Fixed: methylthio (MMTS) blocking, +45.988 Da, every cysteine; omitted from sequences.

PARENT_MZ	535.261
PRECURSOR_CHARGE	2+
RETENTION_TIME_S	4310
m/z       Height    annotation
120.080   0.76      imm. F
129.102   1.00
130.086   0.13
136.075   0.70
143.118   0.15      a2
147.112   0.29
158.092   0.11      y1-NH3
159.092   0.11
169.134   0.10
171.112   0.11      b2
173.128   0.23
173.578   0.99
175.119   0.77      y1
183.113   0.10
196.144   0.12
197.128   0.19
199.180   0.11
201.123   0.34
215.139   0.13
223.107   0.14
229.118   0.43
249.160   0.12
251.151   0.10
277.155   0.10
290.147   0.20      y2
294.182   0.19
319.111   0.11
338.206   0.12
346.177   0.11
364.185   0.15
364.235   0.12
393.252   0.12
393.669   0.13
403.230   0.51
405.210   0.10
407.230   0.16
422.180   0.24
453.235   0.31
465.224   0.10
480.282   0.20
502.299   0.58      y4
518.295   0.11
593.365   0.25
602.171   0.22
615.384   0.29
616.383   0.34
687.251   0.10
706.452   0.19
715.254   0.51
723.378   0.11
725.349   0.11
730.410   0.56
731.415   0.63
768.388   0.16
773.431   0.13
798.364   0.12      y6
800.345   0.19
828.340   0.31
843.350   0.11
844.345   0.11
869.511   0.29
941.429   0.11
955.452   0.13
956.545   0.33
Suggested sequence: GITCFLVDR
How sure: high
Lower-ranked matches: none
PTMs: only the fixed ones; Monoisotopic mass: 1068.5096 Da; Bond coverage: 5 of 8; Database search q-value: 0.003; Protein: Short/branched chain specific acyl-CoA dehydrogenase, mitochondrial (Acadsb, Q9DBL1)

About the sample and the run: Origin (species): Mus musculus. Sample details: material: lacrimal gland; strain: NOR/LtJ (NOD-derived); health: Sjögren's disease model (dry eye); time: 38 weeks of age; extract: urea lysate, S-Trap tryptic digest. The digestion used trypsin. Instrument and fragmentation method: Orbitrap Fusion ETD, HCD.